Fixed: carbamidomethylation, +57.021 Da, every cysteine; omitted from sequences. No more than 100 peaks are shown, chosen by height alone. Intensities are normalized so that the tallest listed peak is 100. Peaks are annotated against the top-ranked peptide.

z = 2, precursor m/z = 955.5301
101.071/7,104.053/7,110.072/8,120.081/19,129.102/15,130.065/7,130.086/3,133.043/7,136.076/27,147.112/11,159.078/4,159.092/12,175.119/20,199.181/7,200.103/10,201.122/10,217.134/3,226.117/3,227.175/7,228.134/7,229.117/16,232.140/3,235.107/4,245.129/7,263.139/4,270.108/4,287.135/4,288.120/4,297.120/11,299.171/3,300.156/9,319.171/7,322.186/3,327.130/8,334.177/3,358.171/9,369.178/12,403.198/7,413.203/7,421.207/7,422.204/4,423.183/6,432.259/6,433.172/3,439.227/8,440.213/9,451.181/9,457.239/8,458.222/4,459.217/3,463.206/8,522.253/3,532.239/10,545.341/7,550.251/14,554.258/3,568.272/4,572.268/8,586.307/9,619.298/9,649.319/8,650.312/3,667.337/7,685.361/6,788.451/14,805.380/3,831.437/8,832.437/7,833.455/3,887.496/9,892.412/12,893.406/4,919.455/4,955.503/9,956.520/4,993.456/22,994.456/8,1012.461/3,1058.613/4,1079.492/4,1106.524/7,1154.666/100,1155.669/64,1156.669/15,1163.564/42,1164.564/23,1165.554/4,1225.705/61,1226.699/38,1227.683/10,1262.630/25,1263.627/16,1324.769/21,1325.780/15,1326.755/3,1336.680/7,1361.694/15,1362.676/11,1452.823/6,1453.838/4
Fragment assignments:
175.119	y1
232.140	y2
319.171	y3
432.259	y4
545.341	y5
788.451	y7
887.496	y8
1154.666	y11
1225.705	y12
1324.769	y13
1452.823	y14
229.117	b2
300.156	b3
458.222	b5
685.361	b7
369.178	b4-H2O
440.213	b5-H2O
568.272	b6-H2O
667.337	b7-H2O
201.122	a2
226.117	internal APG
287.135	internal SAQ
299.171	internal AQV
358.171	internal ASAQ
101.071	imm(Q)
159.092	imm(W)
1155.669	y11 isotope
1156.669	y11 2nd isotope
1226.699	y12 isotope
1325.780	y13 isotope
1453.838	y14 isotope
Interpretation: LN[Deamidated]ASAQVAPGLVGWLISGR, 99%
Calculated monoisotopic mass: 1909.0421 Da
Error: +1.8 ppm
Organism: Homo sapiens
Observed mass: 1909.046 Da
Order not shown by the fragments: L1-N2, S4-A5, P9-L11, G13-W14

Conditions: The analysed material came from Homo sapiens. Conditions of this sample: material: ejaculated spermatozoa. Enzymatic digestion was performed using trypsin. Spectra were acquired by HCD fragmentation.